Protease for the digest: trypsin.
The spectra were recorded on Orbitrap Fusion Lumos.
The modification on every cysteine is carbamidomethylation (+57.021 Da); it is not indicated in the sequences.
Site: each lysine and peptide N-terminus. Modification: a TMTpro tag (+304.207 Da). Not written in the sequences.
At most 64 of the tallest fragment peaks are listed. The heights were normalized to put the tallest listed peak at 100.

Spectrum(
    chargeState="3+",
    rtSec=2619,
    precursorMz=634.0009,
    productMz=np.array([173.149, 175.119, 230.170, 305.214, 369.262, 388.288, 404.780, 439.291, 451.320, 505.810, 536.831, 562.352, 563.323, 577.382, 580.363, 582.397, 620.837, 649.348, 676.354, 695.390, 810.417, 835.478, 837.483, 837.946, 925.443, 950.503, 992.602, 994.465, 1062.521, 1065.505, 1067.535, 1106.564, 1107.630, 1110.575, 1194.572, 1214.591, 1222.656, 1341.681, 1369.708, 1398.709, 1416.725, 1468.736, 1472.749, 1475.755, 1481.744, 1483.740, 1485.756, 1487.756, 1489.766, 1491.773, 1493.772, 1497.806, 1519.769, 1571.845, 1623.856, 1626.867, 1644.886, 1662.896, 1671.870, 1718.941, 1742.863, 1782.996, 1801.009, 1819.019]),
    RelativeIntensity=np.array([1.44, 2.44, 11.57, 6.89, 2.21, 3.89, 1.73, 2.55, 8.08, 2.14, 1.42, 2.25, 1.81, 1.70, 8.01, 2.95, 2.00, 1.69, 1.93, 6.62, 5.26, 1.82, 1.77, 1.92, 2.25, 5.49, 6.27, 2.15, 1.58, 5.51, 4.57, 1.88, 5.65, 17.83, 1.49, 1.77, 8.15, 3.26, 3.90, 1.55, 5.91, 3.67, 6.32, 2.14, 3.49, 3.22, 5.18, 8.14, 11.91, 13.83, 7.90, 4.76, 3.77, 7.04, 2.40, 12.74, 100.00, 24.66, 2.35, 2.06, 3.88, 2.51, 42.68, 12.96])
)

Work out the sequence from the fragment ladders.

The precursor, m/z 634.0009 with charge state 3+, has neutral mass 1898.981 Da.

The y series goes from the C-terminus, and its starting value is water plus a proton (19.018):
y1 451.320: +432.302 = K(+304.21)
y2 580.363: +129.043 = E
y3 695.390: +115.027 = D
y4 810.417: +115.027 = D
y5 925.443: +115.026 = D
The gap from the last y ion to the whole peptide (MH+) is 974.55, which corresponds to a gap that this step does not resolve

So far the sequence reads (974.55 Da)DDDEK, with masses in place of the unread parts.

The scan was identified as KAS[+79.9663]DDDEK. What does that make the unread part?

974.55: [+304.2071]-K[+304.2071]AS[+79.9663], 974.545 by calculation
Peptide mass: 1898.981 Da (calculated).

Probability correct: 0.99
Peak assignments:
  451.320 y1
  580.363 y2
  695.390 y3
  810.417 y4
  925.443 y5
  369.262 b1²⁺
  404.780 b2²⁺
  562.352 y2-H2O
  994.465 y6-H3PO4
  1065.505 y7-H3PO4
  439.291 b3-H3PO4²⁺
  992.602 b4-H3PO4
  1107.630 b5-H3PO4
  1222.656 b6-H3PO4
  676.354 b7-H3PO4²⁺
  950.503 precursor²⁺
  305.214 cleaved tag